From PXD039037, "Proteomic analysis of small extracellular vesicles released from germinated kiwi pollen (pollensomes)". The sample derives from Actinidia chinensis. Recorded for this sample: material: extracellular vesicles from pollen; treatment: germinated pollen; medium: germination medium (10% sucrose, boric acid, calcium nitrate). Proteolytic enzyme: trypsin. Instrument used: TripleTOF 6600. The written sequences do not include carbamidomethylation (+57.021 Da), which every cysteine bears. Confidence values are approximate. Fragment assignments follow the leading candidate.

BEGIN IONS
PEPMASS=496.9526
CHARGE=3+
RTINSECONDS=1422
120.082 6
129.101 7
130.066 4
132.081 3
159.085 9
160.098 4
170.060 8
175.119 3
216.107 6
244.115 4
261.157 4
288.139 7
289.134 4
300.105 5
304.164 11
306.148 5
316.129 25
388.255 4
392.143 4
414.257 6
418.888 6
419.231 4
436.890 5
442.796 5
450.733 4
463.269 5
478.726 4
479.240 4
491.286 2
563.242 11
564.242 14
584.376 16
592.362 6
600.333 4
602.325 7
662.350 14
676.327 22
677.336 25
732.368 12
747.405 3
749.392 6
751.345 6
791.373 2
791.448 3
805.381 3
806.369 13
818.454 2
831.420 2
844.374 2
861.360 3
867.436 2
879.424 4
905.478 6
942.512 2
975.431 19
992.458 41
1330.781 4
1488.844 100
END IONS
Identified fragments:
  388.255 y3
  584.376 y5
  414.257 y7++
  942.512 y8
  592.362 y10++
  1330.781 y11
  463.269 y12+++
  306.148 b3
  419.231 b4
  662.350 b6
  905.478 b8
  129.101 y1-H2O
  288.139 b3-H2O
  491.286 p-NH3+++
  1488.844 p
  120.082 imm(F)
Match: TGFLKDDKPVQLK
Est. probability: 99%
PTMs: none
Error: +0.8 ppm
Explained intensity: 38%
Bonds covered: 8 of 12
Protein: Pyruvate kinase (CEY00_Acc30482, A0A2R6PFX3)
Location: 85-97
Measured neutral mass: 1487.836 Da